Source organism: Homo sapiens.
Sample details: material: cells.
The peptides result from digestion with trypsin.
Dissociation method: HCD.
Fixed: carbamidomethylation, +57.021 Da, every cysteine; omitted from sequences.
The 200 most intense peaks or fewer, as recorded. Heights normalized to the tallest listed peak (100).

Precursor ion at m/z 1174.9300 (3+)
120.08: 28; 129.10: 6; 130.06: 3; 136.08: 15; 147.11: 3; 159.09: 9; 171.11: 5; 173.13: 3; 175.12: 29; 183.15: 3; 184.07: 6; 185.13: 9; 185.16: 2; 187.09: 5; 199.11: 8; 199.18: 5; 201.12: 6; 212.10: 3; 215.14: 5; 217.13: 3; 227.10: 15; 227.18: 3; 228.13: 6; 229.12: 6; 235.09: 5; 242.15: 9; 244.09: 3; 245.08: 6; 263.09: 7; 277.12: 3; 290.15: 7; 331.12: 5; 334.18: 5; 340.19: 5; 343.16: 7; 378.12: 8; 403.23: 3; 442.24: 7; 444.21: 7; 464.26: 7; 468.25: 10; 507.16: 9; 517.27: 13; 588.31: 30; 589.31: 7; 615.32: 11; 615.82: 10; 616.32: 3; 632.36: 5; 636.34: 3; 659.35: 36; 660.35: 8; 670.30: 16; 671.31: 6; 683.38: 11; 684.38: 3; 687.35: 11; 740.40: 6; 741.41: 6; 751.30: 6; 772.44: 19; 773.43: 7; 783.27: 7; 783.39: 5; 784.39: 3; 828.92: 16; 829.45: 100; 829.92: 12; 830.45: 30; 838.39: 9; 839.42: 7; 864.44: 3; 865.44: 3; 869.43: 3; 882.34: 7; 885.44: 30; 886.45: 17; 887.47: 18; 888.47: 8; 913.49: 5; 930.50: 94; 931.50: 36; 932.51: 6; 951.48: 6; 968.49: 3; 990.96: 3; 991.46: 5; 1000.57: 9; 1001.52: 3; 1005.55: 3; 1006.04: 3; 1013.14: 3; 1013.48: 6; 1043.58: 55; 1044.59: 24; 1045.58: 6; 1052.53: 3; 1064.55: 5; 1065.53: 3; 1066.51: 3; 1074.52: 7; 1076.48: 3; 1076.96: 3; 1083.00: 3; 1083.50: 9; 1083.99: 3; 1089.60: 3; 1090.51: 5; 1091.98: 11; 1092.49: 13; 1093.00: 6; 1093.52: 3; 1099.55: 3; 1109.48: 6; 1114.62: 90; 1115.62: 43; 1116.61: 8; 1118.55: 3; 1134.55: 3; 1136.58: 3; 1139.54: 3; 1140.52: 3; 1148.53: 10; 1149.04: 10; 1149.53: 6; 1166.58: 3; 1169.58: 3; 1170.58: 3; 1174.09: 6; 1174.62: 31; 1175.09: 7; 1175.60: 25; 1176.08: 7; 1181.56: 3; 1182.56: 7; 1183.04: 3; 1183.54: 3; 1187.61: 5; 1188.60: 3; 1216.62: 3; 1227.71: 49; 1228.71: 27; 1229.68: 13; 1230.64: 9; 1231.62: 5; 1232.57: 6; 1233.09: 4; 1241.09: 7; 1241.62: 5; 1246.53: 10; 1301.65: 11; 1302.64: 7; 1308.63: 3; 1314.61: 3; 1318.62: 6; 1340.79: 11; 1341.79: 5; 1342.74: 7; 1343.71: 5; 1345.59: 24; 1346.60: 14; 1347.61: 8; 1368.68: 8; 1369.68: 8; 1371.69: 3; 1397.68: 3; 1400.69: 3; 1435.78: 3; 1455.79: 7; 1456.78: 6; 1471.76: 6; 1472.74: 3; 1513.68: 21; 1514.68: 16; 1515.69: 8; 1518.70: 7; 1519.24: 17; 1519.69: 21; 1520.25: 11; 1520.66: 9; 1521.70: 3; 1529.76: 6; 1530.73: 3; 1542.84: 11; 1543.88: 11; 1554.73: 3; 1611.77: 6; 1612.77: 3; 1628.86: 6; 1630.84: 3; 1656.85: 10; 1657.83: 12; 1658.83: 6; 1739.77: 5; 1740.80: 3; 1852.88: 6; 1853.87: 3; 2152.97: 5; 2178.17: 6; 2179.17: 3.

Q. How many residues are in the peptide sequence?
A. Residue count: 32.

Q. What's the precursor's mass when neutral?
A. 3521.768 Da, which is the difference m/z − 1.00728 multiplied by 3.

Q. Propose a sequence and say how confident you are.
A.
#1 MMDEFEVNIHVPAPELQSDIIAITGLAANLDR: 99%

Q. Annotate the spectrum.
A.
120.08 → immonium F
171.11 → int GL
175.12 → y1+
185.13 → int IA
199.11 → int PE-CO
199.18 → int II-CO
201.12 → int EV-CO
215.14 → int IT
227.10 → int PE
227.18 → int II
228.13 → int NI
229.12 → int EV
235.09 → a2+
242.15 → int LQ
245.08 → b2-H2O+
263.09 → b2+
277.12 → int EF
290.15 → y2+
331.12 → int QSD
340.19 → int PEL
343.16 → int EVN
378.12 → b3+
403.23 → y3+
444.21 → int LQSD
464.26 → int VNIH
468.25 → int PELQ
507.16 → b4+
517.27 → y4+
588.31 → y5+
589.31 → y5+ 13C
636.34 → int PAPELQ
659.35 → y6+
660.35 → y6+ 13C
670.30 → int PELQSD
772.44 → y7+
773.43 → y7+ 13C
783.27 → b6+
829.45 → y8+
830.45 → y8+ 13C
882.34 → b7+
930.50 → y9+
931.50 → y9+ 13C
932.51 → y9+ 13C2
990.96 → b17++
991.46 → b17++ 13C
1005.55 → y19++
1006.04 → y19++ 13C
1043.58 → y10+
1044.59 → y10+ 13C
1083.00 → b19-H2O++
1089.60 → y21++
1091.98 → b19++
1092.49 → b19++ 13C
1093.00 → b19++ 13C2
1114.62 → y11+
1115.62 → y11+ 13C
1139.54 → b20-H2O++
1148.53 → b20++
1227.71 → y12+
1228.71 → y12+ 13C
1246.53 → b10+
1340.79 → y13+
1341.79 → y13+ 13C
1345.59 → b11+
1346.60 → b11+ 13C
1347.61 → b11+ 13C2
1513.68 → b13+
1514.68 → b13+ 13C
1542.84 → y15+
1630.84 → y30++
1739.77 → b15+
1852.88 → b16+
1853.87 → b16+ 13C
2178.17 → y21+
2179.17 → y21+ 13C

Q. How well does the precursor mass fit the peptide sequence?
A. A theoretical m/z of 1174.9251 puts the error at +4.2 ppm.

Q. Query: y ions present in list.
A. y1, y2, y3, y4, y5, y6, y7, y8, y9, y10, y11, y12, y13, y15, y19, y21 and y30.

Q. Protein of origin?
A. Vigilin (HDLBP, Q00341), residues 998 to 1029.

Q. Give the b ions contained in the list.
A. b2, b3, b4, b6, b7, b10, b11, b13, b15, b16, b17, b19 and b20.